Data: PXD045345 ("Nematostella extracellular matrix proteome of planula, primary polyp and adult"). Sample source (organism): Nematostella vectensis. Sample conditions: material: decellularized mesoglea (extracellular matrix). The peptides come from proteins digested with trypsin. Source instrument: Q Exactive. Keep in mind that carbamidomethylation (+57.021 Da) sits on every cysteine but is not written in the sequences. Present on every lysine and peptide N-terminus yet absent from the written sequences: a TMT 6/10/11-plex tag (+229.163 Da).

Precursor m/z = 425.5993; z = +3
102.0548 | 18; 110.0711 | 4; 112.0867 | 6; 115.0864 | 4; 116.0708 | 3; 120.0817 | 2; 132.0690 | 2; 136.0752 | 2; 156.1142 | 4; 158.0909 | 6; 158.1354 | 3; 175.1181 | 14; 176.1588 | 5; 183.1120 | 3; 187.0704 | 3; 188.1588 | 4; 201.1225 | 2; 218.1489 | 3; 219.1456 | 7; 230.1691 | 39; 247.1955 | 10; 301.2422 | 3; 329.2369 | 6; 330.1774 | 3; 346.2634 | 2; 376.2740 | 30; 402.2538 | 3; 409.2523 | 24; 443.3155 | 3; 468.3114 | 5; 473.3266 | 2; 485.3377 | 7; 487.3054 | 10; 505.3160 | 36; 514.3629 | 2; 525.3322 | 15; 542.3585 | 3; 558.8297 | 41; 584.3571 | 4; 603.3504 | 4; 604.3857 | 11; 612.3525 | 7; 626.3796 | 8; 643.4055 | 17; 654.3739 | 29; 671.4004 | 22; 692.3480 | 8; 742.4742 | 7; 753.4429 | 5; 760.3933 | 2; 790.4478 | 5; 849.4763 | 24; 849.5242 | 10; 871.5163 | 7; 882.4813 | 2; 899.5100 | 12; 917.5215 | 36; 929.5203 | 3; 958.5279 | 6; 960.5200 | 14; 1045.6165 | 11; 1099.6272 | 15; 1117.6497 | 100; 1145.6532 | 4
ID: VRGEVEK [99%]
Mods: only the fixed ones
Precursor mass error: +0.1 ppm
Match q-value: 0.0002
Order not shown by the fragments: none
Labelled peaks:
102.0548 | 18 = imm E; 110.0711 | 4 = n/a; 112.0867 | 6 = imm R-NH3; 115.0864 | 4 = n/a; 116.0708 | 3 = n/a; 120.0817 | 2 = n/a; 132.0690 | 2 = n/a; 136.0752 | 2 = n/a; 156.1142 | 4 = n/a; 158.0909 | 6 = n/a; 158.1354 | 3 = n/a; 175.1181 | 14 = n/a; 176.1588 | 5 = n/a; 183.1120 | 3 = n/a; 187.0704 | 3 = n/a; 188.1588 | 4 = n/a; 201.1225 | 2 = n/a; 218.1489 | 3 = n/a; 219.1456 | 7 = n/a; 230.1691 | 39 = intact tag; 247.1955 | 10 = n/a; 301.2422 | 3 = a1; 329.2369 | 6 = b1; 330.1774 | 3 = n/a; 346.2634 | 2 = n/a; 376.2740 | 30 = y1; 402.2538 | 3 = n/a; 409.2523 | 24 = n/a; 443.3155 | 3 = n/a; 468.3114 | 5 = b2-NH3; 473.3266 | 2 = n/a; 485.3377 | 7 = b2; 487.3054 | 10 = y2-H2O; 505.3160 | 36 = y2; 514.3629 | 2 = a3; 525.3322 | 15 = b3-NH3; 542.3585 | 3 = b3; 558.8297 | 41 = n/a; 584.3571 | 4 = n/a; 603.3504 | 4 = n/a; 604.3857 | 11 = y3; 612.3525 | 7 = n/a; 626.3796 | 8 = n/a; 643.4055 | 17 = a4; 654.3739 | 29 = b4-NH3; 671.4004 | 22 = b4; 692.3480 | 8 = n/a; 742.4742 | 7 = n/a; 753.4429 | 5 = b5-NH3; 760.3933 | 2 = n/a; 790.4478 | 5 = y5; 849.4763 | 24 = n/a; 849.5242 | 10 = n/a; 871.5163 | 7 = a6; 882.4813 | 2 = b6-NH3; 899.5100 | 12 = b6; 917.5215 | 36 = n/a; 929.5203 | 3 = y6-NH3; 958.5279 | 6 = n/a; 960.5200 | 14 = n/a; 1045.6165 | 11 = n/a; 1099.6272 | 15 = n/a; 1117.6497 | 100 = n/a; 1145.6532 | 4 = n/a